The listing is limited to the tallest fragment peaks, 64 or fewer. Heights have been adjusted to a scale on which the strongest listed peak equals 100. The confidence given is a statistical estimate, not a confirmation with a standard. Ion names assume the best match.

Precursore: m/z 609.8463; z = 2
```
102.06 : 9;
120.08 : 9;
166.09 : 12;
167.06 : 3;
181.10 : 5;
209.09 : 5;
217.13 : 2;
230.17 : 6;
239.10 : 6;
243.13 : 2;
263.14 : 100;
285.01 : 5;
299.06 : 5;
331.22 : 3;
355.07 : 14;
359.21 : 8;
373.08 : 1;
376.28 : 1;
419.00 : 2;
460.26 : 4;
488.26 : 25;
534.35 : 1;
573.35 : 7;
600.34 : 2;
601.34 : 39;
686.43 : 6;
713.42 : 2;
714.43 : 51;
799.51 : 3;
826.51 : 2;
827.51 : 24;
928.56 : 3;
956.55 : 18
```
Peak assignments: y1 +F = 166.09; y2 +P = 263.14; b1 +(tmt)-E = 359.21; b2 +E = 488.26; b3 +L = 601.34; b4 +L = 714.43; b5 +L = 827.51; b6 +E = 956.55; y5-H2O = 600.34; y6-H2O = 713.42; a1 = 331.22; a2 = 460.26; a3 = 573.35; a4 = 686.43; a5 = 799.51; a6 = 928.56; int. EL = 243.13; immonium E = 102.06; immonium F = 120.08; whole tag = 230.17
Leading candidate: (tmt)-EELLLEPF (prob. 99%)
PTMs: a TMT 6/10/11-plex tag on the N-terminus
Elemental formula: C55[13C]4H92N9[15N]O17
Monoisotopic mass: 1217.6746 Da
Precursor error: +2.8 ppm
Explained intensity: 86%
Cleavages seen: 7 of 7
Species: Oreochromis niloticus
Residues whose order the peaks leave open: none

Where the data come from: The sample originates from Oreochromis niloticus niloticus. Tissue lysis in urea/SDS, reduction, alkylation, trypsin digestion, TMT labelling, pooling, high-pH reversed-phase fractionation, then nanoLC C18 with Q Exactive MS/MS (m/z 350-1300). Conditions of this sample: fraction: 5. Cleaved with trypsin. For these measurements the instrument was Q Exactive and fragmentation was done by HCD.